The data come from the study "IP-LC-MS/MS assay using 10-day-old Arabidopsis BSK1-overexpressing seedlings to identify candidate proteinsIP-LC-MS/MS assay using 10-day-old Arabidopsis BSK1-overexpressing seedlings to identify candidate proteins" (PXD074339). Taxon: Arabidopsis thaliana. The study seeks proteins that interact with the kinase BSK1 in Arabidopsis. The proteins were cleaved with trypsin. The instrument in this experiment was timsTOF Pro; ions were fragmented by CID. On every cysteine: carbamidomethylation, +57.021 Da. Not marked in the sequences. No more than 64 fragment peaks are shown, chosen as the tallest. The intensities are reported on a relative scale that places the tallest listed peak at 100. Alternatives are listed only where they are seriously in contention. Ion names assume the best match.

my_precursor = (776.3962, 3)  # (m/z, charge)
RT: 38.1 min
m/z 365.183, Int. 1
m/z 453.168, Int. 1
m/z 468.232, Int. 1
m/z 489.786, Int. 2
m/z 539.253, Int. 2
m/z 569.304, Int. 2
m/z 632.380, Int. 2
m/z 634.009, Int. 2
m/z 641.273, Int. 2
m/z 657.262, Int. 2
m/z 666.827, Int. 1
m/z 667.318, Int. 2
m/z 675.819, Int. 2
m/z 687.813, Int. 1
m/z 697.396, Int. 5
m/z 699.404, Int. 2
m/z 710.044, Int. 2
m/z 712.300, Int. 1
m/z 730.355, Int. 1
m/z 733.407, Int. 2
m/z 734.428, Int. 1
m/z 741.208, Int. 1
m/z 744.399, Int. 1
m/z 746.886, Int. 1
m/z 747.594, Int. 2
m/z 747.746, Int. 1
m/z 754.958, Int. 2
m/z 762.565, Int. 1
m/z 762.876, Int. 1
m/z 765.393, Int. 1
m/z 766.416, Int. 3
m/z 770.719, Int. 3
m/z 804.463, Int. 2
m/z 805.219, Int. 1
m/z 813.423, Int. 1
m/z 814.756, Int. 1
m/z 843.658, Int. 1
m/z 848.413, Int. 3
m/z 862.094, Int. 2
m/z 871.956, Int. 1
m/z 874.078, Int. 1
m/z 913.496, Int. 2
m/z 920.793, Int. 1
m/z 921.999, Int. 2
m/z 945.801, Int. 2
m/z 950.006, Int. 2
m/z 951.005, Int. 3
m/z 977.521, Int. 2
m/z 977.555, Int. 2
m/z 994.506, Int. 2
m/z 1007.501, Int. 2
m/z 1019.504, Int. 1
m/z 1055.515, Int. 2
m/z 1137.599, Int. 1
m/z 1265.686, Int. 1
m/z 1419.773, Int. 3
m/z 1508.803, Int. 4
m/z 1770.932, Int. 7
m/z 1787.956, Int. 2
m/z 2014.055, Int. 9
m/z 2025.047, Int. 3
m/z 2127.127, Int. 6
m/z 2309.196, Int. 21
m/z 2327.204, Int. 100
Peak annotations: y6 632.38, y9 +PFT 977.56, y10 +C 1137.60, y10++ 569.30, y11 +K 1265.69, y12++ +K 697.40, y13 +D 1508.80, y15 +YV 1770.93, y17++ +GA 950.01, y18 +D 2014.06, y18++ 1007.50, y19 +I 2127.13, b12++ 675.82, b15++ +PFT 848.41, b6-H2O 539.25, b12-H2O++ 666.83, b12-NH3++ 667.32, precursor-NH3+++ 770.72, precursor 2327.20
Best candidate: EAIDGAYVDKKCPFTGTVSIR (0.99)
Chemical formula: C102H163N27O33S; Monoisotopic mass: 2326.1627 Da; Explained intensity: 63%; Backbone bonds with an ion: 10 of 20; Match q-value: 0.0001; Order taken from the database: E1-A2, G5-A6, Y7-V8, P13-T15, G16-R21